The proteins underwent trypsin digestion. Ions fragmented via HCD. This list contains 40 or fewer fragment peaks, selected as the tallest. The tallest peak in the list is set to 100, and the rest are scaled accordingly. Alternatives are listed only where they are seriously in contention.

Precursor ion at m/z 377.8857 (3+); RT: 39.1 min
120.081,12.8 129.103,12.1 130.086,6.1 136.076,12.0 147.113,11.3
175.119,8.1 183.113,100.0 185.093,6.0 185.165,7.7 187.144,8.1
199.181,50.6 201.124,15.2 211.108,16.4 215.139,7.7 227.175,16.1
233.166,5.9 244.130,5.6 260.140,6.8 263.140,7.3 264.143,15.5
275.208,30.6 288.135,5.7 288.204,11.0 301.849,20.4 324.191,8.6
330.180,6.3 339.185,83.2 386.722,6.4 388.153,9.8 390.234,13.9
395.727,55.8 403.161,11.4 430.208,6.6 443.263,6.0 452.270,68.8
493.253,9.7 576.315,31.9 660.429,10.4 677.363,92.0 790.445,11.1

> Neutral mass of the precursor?
1130.635 Da, from (m/z − 1.00728) × 3.

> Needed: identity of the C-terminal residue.
K (lysine).

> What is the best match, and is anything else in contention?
{"EVLITWDKK": 0.99}

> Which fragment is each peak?
147.11 y1
275.21 y2
390.23 y3
576.32 y4
677.36 y5
339.19 y5²⁺
790.45 y6
395.73 y6²⁺
452.27 y7²⁺
301.85 y7³⁺
129.10 y1-H2O
130.09 y1-NH3
330.18 y5-H2O²⁺
386.72 y6-H2O²⁺
443.26 y7-H2O²⁺
211.11 b2-H2O
324.19 b3-H2O
201.12 a2
187.14 IT-CO internal
199.18 LI-CO internal
215.14 IT internal
227.18 LI internal
244.13 DK internal
260.14 TW-CO internal
288.14 TW internal
403.16 TWD internal
430.21 WDK internal